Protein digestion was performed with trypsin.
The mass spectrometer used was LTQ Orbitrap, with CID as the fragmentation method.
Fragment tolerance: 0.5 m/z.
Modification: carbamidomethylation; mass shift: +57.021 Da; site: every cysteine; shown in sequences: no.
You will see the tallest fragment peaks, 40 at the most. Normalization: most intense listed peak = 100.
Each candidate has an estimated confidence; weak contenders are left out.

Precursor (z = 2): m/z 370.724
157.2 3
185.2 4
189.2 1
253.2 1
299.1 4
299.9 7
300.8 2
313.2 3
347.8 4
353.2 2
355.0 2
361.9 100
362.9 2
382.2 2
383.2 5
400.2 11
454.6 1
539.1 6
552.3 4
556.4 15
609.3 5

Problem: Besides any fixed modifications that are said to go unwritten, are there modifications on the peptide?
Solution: Nope.

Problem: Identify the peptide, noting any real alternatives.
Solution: ALRPNGL - 0.98

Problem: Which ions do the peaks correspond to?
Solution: 157.2 -> a(2), 185.2 -> b(2), 189.2 -> y(2), 313.2 -> a(3), 361.9 -> prec-H2O(2+), 383.2 -> y(4)-NH3, 400.2 -> y(4), 552.3 -> b(5), 556.4 -> y(5), 609.3 -> b(6)

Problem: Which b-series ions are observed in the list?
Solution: b2, b5 and b6.

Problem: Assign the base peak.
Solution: Assignment for m/z 361.9: prec-H2O(2+), i.e. the whole peptide after loss of water.

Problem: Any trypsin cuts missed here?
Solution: Missed sites: 0.

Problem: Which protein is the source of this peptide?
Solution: Phototropin-1 (PHOT1, O48963), residues 311 to 317; number of other genes with the same peptide: 8.